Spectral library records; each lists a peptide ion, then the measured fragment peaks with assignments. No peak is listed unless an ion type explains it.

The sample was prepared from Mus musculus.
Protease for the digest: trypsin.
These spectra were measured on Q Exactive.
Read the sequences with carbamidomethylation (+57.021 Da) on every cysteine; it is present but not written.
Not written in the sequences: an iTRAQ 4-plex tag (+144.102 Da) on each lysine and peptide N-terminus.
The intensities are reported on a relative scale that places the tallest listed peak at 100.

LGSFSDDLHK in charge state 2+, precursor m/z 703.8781
110.071 20 imm(H)
120.081 8 imm(F)
145.109 66 tag ion
230.198 15 a(1)
258.193 16 b(1)
291.215 100 y(1)
374.253 7 a(3)
384.236 20 b(3)-H2O
402.246 17 b(3)
410.264 6 y(2)-H2O
428.274 62 y(2)
531.306 8 b(4)-H2O
541.358 42 y(3)
656.386 19 y(4)
751.375 19 b(6)
858.445 14 y(6)
866.402 58 b(7)
979.487 14 b(8)
1005.514 7 y(7)
1092.547 6 y(8)
1149.565 23 y(9)
Reliability: 0.99

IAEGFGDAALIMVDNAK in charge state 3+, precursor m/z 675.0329
120.081 30 imm(F)
145.108 15 tag ion
291.215 88 y(1)
329.231 9 b(2)
362.252 30 y(2)
458.273 21 b(3)
459.270 11 y(3)-NH3
476.295 52 y(3)
515.296 27 b(4)
591.323 55 y(4)
634.369 10 a(5)
662.364 24 b(5)
690.391 52 y(5)
719.384 11 b(6)
821.432 56 y(6)
834.412 87 b(7)
905.449 71 b(8)
934.517 21 y(7)
976.486 100 b(9)
1089.570 28 b(10)
Reliability: 0.99

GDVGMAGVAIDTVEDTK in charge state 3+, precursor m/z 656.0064
145.109 24 tag ion
291.215 32 y(1)
317.158 11 b(2)
392.262 69 y(2)
473.248 25 b(4)
507.289 21 y(3)
576.294 9 a(5)
604.289 32 b(5)
618.321 10 y(4)-H2O
636.332 38 y(4)
675.325 28 b(6)
732.347 100 b(7)
735.404 13 y(5)
803.421 8 a(8)
831.416 30 b(8)
836.451 11 y(6)
902.453 26 b(9)
951.475 15 y(7)
Reliability: 0.99

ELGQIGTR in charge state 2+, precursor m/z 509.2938
145.108 27 tag ion
158.092 15 y(1)-NH3
175.119 47 y(1)
186.087 10 GQ internal
246.157 35 a(1)
259.140 8 y(2)-NH3
274.152 48 b(1)
299.171 18 LGQ internal
316.161 15 y(3)-NH3
333.188 12 y(3)
387.236 14 b(2)
429.245 9 y(4)-NH3
444.258 15 b(3)
446.272 13 y(4)
500.288 12 precursor-H2O(2+)
544.322 13 a(4)
572.316 46 b(4)
574.331 7 y(5)
613.345 7 y(6)-H2O
631.352 58 y(6)
685.401 8 b(5)
742.423 7 b(6)
744.437 100 y(7)
Reliability: 0.99

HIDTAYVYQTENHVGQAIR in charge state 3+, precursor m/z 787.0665
110.071 54 imm(H)
136.076 100 imm(Y)
145.108 18 tag ion
175.119 31 y(1)
252.109 8 NH internal
257.124 6 GQA internal
282.168 18 b(1)
288.203 7 y(2)
292.129 9 YQ internal
359.240 7 y(3)
395.252 13 b(2)
510.279 28 b(3)
544.320 47 y(5)
593.317 22 b(4)-H2O
611.327 10 b(4)
643.390 25 y(6)
664.355 25 b(5)-H2O
682.365 45 b(5)
780.449 18 y(7)
817.436 11 a(6)
845.427 43 b(6)
894.490 19 y(8)
944.498 16 b(7)
1023.527 10 y(9)
1107.554 9 b(8)
1124.580 18 y(10)
1235.622 10 b(9)
1252.639 8 y(11)
1415.699 11 y(12)
Reliability: 0.99